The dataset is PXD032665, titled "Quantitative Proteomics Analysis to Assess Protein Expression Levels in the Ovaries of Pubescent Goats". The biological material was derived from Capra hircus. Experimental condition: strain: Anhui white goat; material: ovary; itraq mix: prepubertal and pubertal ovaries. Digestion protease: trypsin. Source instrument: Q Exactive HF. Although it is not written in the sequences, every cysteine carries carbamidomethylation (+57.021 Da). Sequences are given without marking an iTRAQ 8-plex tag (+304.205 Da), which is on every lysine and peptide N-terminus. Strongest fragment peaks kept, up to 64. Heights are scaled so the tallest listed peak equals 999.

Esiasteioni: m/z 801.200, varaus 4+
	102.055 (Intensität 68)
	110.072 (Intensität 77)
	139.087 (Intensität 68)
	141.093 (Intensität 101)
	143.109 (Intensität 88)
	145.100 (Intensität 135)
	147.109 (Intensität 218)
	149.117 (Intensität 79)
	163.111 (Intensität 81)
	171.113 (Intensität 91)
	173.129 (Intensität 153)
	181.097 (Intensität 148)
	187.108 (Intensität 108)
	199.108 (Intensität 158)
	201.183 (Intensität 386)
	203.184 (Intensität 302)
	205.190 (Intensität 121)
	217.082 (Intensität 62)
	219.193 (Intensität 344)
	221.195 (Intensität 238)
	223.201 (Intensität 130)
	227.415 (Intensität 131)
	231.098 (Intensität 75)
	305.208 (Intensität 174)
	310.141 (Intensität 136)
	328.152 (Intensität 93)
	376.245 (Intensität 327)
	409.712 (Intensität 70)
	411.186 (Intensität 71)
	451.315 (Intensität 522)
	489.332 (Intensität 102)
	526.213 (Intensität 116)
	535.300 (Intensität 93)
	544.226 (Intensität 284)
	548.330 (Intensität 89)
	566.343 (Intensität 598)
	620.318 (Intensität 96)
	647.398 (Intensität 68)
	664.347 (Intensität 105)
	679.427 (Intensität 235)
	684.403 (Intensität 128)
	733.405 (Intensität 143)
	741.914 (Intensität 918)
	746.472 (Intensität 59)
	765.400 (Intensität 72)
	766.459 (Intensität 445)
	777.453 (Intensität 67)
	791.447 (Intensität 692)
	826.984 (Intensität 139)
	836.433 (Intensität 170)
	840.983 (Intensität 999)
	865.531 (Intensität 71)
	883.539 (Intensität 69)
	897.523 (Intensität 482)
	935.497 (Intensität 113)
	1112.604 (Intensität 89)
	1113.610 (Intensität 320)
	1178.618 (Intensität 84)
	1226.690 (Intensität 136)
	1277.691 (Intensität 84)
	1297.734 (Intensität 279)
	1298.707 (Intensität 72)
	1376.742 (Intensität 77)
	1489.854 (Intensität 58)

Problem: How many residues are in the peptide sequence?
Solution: Length: 21 residues.

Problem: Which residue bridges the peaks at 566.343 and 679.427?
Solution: For a gap of 113.084, the match is leucine or isoleucine (L/I), with residue mass 113.084.

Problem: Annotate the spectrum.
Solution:
y1 451.32
y2 566.34
y3 679.43
y4 766.46
y5 865.53
b2 535.30
b3 664.35
b4 765.40
b5 836.43
b6 935.50
b7++ 684.40
b8++ 741.91
b9++ 791.45
b10++ 840.98
b11++ 897.52
y2-H2O 548.33
b8-NH3++ 733.41
int(AV) 171.11
int(PT-H2O) 181.10
int(VS) 187.11
int(PT) 199.11
int(TD) 217.08
int(ET) 231.10
int(PTE-H2O) 310.14
int(PTE) 328.15
int(PTETD) 544.23
int(VKD) 647.40
int(VKDV) 746.47
imm E 102.06

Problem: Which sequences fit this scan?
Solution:
- TEETAVKDVVLPTETDVSLDK | 99%

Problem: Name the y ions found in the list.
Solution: y1, y2, y3, y4 and y5.

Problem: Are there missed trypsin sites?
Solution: After K7; 1 in total.

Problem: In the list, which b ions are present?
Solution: b2, b3, b4, b5, b6, b7, b8, b9, b10 and b11.

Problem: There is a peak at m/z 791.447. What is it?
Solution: The ion b9++ gives the peak at m/z 791.447; it corresponds to the first 9 residues (TEETAVKDV), charge 2+.